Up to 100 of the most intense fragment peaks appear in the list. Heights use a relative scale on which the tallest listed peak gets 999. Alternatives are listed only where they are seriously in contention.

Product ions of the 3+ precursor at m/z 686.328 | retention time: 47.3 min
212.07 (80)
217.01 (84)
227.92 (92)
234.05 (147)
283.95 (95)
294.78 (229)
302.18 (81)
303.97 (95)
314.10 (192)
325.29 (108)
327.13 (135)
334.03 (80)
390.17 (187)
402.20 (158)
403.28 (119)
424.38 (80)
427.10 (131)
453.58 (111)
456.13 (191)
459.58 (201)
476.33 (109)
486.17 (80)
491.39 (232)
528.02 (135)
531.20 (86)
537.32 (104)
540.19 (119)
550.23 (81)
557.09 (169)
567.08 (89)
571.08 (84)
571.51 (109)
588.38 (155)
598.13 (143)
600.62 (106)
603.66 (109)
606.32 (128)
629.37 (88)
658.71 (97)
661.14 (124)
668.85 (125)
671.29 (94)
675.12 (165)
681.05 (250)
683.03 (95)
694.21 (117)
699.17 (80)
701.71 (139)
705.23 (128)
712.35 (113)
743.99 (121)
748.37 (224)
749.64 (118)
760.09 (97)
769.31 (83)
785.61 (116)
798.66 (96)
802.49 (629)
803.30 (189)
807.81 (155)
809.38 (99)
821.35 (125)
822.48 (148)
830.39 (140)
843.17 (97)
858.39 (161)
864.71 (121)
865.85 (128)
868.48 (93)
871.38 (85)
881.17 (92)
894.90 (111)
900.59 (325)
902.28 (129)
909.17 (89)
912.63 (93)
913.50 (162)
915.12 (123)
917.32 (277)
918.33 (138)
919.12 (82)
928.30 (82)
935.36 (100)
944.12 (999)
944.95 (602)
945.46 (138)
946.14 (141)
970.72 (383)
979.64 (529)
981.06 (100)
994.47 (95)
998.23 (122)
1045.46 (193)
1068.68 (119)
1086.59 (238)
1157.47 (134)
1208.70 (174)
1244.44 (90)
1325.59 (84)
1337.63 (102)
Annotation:
mz,ion
234.05,y2
491.39,y5
606.32,y6
705.23,y7
802.49,y8
459.58,y9++
1045.46,y10
1208.70,y11
1337.63,y12
900.59,y16++
944.12,y17++
979.64,y18++
912.63,b17++
588.38,y6-H2O
970.72,y18-H2O++
803.30,y8 isotope
Likeliest peptide: VASADEFEYKDPVDGSISK
Posterior probability: 99%
Mods: none | Backbone bonds with an ion: 12 of 18 | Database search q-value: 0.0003 | Specificity: one end was not made by the enzyme

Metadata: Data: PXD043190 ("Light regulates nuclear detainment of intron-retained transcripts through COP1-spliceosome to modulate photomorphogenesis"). The sample was prepared from Arabidopsis thaliana. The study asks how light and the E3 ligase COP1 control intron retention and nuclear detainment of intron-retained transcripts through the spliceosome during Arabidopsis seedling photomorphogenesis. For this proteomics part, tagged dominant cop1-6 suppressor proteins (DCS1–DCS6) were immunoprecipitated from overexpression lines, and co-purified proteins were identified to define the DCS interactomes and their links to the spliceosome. Sample conditions: genotype: DCS5 overexpression (YFP tag); treatment: immunoprecipitation bait DCS5 (YFP tag). Digestion of the proteins employed trypsin. MS2 spectra: HCD, acquired on Orbitrap Fusion. The fragment scans are low resolution (about ±0.5 m/z).